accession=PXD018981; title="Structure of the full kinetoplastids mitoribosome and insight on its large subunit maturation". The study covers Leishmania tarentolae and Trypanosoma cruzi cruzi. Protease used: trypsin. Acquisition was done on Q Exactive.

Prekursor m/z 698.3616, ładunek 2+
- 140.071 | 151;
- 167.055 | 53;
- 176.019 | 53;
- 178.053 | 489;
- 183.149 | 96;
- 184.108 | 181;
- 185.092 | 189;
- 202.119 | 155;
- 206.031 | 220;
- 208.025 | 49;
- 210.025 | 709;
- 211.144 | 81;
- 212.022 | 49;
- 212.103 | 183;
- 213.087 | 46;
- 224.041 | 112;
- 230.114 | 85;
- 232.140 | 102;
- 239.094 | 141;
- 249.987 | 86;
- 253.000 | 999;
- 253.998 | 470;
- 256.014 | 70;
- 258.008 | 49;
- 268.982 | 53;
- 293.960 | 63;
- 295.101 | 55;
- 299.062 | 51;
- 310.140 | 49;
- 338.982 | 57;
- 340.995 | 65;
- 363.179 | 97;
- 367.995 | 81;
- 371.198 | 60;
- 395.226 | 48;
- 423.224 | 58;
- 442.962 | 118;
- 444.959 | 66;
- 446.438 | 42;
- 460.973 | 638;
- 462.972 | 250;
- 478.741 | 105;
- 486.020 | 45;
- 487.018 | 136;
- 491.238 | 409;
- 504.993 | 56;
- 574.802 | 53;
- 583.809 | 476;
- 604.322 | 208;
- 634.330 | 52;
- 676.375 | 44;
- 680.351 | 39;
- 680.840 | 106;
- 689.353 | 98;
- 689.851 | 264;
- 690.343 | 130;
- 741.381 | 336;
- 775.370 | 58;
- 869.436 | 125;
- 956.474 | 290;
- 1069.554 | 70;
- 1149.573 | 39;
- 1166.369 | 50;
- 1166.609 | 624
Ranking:
1) QTPLSQHIGAMGR, high
Elemental formula: C58H98N20O18S
Theoretical neutral mass: 1394.7089 Da
Error: -0.2 ppm
Explained intensity: 39%
Observed mass: 1394.709 Da
Annotated peaks: y2 232.140; y3 363.179; y5 491.238; y6 604.322; y7 741.381; y7²⁺ 371.198; y8 869.436; y9 956.474; y9²⁺ 478.741; y10 1069.554; y11 1166.609; y11²⁺ 583.809; y12²⁺ 634.330; b2 230.114; y11-NH3 1149.573; y11-H2O²⁺ 574.802; b2-H2O 212.103; b2-NH3 213.087; b3-NH3 310.140; b4-NH3 423.224; b7-NH3 775.370; a2 202.119; precursor-H2O²⁺ 689.353; precursor-NH3²⁺ 689.851; internal PLSQHI 676.375